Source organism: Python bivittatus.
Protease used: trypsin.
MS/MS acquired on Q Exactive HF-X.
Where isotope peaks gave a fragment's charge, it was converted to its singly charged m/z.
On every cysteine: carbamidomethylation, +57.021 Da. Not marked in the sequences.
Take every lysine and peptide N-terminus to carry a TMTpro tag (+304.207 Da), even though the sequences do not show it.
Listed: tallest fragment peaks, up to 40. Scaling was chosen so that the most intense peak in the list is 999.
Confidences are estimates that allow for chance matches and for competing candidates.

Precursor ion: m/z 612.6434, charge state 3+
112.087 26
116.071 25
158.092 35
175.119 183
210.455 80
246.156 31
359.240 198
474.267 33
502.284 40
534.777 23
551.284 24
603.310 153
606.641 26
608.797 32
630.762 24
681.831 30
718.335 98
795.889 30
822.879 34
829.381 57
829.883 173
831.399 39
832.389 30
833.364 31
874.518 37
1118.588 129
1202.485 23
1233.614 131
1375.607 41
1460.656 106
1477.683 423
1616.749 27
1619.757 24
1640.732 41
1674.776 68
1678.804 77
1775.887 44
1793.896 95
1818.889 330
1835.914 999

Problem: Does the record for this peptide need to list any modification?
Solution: None.

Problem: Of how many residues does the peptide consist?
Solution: Number of residues: 12.

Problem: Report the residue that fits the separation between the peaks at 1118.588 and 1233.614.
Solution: For a gap of 115.026, the match is aspartate (D), with residue mass 115.027.

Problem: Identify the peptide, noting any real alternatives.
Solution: RRQEEDDEDIAR
Probability: 99%

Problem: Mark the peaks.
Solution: {"Imm-R-NH3": 112.087, "y1-NH3": 158.092, "y1": 175.119, "y2": 246.156, "y3": 359.240, "y4": 474.267, "b5++": 502.284, "b6-NH3++": 551.284, "y5": 603.310, "parent-H2O+++": 606.641, "b7-NH3++": 608.797, "b8++": 681.831, "y6": 718.335, "b10++": 795.889, "b11++": 831.399, "y7": 833.364, "b4": 874.518, "b6": 1118.588, "y10-NH3": 1202.485, "b7": 1233.614, "y11": 1375.607, "b9-NH3": 1460.656, "b9": 1477.683, "parent": 1835.914}

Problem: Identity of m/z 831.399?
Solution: m/z 831.399 is assigned as b11++, that is, the first 11 residues (RRQEEDDEDIA), charge 2+.

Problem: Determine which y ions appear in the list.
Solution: y1, y2, y3, y4, y5, y6, y7 and y11.

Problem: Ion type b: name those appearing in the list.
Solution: b4, b5, b6, b7, b8, b9, b10 and b11.